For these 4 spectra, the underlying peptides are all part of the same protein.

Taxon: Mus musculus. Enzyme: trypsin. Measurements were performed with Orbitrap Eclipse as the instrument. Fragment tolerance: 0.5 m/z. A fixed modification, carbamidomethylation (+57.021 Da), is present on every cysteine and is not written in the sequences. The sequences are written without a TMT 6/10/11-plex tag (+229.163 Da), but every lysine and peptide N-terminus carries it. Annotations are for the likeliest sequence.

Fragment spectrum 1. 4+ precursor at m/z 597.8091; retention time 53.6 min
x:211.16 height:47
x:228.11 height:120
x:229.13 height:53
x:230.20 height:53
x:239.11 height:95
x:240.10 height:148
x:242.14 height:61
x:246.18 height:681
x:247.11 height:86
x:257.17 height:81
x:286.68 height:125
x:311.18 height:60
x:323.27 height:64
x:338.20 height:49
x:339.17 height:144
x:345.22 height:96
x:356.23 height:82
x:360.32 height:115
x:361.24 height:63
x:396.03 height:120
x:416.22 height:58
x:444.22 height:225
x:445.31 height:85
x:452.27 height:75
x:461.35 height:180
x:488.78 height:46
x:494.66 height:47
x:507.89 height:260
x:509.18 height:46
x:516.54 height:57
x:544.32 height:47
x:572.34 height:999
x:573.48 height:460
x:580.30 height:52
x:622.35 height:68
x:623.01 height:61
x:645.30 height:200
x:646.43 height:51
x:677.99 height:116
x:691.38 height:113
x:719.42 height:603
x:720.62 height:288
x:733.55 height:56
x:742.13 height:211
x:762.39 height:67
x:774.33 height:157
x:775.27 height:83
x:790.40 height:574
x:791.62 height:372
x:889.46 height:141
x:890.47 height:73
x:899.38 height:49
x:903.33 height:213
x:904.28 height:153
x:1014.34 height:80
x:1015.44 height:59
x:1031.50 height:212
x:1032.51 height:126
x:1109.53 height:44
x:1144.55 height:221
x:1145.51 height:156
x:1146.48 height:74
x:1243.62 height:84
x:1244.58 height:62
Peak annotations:
mz,ion
246.18,y2
645.30,y5
323.27,y5++
774.33,y6
903.33,y7
1031.50,y8
1144.55,y9
1243.62,y10
622.35,y10++
345.22,b1
444.22,b2
572.34,b3
286.68,b3++
719.42,b4
360.32,b4++
790.40,b5
889.46,b6
623.01,b9++
228.11,y2-H2O
416.22,a2
544.32,a3
691.38,a4
762.39,a5
445.31,b2 M+1
573.48,b3 M+1
646.43,y5 M+1
720.62,b4 M+1
775.27,y6 M+1
890.47,b6 M+1
904.28,y7 M+1
1032.51,y8 M+1
Leading candidate: DVQFAVQQVLQEEHFDAR (almost certain, 99%)

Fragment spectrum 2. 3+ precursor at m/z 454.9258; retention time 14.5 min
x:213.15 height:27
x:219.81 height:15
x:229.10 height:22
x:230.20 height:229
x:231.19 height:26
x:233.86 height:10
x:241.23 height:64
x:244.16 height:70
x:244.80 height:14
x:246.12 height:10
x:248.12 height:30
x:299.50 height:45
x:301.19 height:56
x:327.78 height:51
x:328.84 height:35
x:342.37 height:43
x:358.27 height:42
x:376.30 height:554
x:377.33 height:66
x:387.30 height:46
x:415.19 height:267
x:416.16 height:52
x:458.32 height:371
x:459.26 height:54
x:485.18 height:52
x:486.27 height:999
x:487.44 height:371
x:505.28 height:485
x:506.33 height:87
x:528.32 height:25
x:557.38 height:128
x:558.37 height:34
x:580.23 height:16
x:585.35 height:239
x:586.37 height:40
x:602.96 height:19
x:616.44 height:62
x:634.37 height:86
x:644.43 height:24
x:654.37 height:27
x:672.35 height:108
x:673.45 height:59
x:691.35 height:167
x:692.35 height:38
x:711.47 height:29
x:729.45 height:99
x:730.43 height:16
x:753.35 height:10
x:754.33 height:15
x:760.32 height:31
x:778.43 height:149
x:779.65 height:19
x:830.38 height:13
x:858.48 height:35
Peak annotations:
mz,ion
376.30,y1
505.28,y2
634.37,y3
691.35,y4
778.43,y5
301.19,b1
415.19,b3
486.27,b4
585.35,b5
672.35,b6
729.45,b7
858.48,b8
654.37,b6-H2O
327.78,b6-H2O++
387.30,a3
458.32,a4
557.38,a5
377.33,y1 M+1
416.16,b3 M+1
487.44,b4 M+1
506.33,y2 M+1
586.37,b5 M+1
692.35,y4 M+1
730.43,b7 M+1
Leading candidate: AGGAVSGEEK (almost certain, 99%)

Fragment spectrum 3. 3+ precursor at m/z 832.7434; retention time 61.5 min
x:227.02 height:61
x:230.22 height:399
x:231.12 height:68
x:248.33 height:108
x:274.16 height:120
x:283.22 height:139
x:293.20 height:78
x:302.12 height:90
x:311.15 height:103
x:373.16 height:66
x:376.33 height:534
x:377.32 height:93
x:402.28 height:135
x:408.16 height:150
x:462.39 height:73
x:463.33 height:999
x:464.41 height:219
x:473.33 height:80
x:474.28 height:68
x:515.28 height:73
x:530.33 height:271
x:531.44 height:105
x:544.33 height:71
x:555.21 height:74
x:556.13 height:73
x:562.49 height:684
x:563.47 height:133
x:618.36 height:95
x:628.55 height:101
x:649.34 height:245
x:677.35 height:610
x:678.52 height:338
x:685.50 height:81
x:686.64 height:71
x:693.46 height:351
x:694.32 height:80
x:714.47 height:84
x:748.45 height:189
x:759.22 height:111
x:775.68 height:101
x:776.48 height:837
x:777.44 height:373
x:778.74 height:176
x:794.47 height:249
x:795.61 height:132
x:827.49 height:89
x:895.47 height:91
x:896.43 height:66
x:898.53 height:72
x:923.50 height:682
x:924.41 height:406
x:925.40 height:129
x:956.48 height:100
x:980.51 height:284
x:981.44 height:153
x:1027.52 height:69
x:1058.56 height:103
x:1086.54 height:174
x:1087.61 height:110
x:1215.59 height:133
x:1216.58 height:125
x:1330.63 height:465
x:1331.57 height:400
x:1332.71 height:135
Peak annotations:
mz,ion
376.33,y1
463.33,y2
562.49,y3
693.46,y4
794.47,y5
980.51,y7
402.28,b2
530.33,b3
677.35,b4
776.48,b5
1086.54,b7
1215.59,b8
1330.63,b9
544.33,y3-H2O
649.34,a4
748.45,a5
895.47,a6
1058.56,a7
923.50,y6 or b6
377.32,y1 M+1
464.41,y2 M+1
531.44,b3 M+1
563.47,y3 M+1
678.52,b4 M+1
694.32,y4 M+1
777.44,b5 M+1
795.61,y5 M+1
981.44,y7 M+1
1087.61,b7 M+1
1216.58,b8 M+1
1331.57,b9 M+1
Leading candidate: GDQFVFYEDWGETMVSK (almost certain, 99%)

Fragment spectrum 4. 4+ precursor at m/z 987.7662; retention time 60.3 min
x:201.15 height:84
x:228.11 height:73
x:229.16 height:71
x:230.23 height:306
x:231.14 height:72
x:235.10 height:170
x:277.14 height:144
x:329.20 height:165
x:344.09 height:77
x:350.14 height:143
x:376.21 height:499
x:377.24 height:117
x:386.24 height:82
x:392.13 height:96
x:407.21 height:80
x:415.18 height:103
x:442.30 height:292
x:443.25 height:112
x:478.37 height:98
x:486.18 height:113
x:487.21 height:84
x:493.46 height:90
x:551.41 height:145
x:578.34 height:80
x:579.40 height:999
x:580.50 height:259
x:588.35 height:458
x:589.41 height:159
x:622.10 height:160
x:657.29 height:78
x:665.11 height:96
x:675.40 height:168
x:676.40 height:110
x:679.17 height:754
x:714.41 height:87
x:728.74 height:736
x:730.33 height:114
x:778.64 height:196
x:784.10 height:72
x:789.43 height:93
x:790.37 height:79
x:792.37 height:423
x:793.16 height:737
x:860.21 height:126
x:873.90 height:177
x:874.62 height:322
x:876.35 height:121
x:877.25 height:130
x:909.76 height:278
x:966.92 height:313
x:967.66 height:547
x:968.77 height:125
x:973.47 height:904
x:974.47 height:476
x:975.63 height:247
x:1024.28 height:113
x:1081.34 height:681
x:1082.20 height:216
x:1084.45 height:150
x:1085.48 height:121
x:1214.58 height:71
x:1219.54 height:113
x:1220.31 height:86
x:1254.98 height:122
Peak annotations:
mz,ion
376.21,y1
588.35,y3
675.40,y4
789.43,y5
876.35,y6
973.47,y7
1214.58,y9
329.20,b1
442.30,b2
579.40,b3
493.46,b7++
622.10,b9++
679.17,b10++
728.74,b11++
792.37,b12++
873.90,b13++
966.92,b15++
1081.34,b17++
1219.54,b19++
1254.98,b20++
657.29,y4-H2O
551.41,a3 or y8++
377.24,y1 M+1
443.25,b2 M+1
580.50,b3 M+1
589.41,y3 M+1
974.47,y7 M+1
Leading candidate: VLHPPPDQENVQYADLDFEAILLQPSNSPDK (almost certain, 99%)

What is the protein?
Acylamino-acid-releasing enzyme (Apeh, Q8R146).

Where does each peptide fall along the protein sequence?
AGGAVSGEEK (109-118), GDQFVFYEDWGETMVSK (203-219), VLHPPPDQENVQYADLDFEAILLQPSNSPDK (467-497), DVQFAVQQVLQEEHFDAR (562-579).

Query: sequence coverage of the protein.
Coverage = 76/732 residues = 10%.